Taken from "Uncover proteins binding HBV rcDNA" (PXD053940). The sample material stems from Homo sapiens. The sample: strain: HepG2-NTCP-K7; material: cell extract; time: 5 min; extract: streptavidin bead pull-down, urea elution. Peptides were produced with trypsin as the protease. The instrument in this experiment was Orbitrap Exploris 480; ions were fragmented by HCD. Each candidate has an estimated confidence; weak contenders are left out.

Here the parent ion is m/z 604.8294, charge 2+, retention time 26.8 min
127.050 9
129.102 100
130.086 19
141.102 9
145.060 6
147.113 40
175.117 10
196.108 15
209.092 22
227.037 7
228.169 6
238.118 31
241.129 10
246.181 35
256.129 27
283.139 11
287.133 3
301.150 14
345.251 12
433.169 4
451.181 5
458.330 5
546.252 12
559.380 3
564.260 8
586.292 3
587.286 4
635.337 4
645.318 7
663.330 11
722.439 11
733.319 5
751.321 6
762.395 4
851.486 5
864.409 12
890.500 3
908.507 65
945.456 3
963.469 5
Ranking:
* (+57.02)-DKGEYTLVVK [possible]
* DK(+57.02)GEYTLVVK [unlikely]
Fragment ions (first sequence):
- 129.102: y1-H2O
- 130.086: y1-NH3
- 145.060: a1
- 147.113: y1
- 228.169: y2-H2O
- 246.181: y2
- 283.139: b2-H2O
- 301.150: b2
- 345.251: y3
- 451.181: internal GEYT
- 458.330: y4
- 559.380: y5
- 722.439: y6
- 733.319: b6-H2O
- 751.321: b6
- 851.486: y7
- 864.409: b7
- 890.500: y8-H2O
- 908.507: y8
- 963.469: b8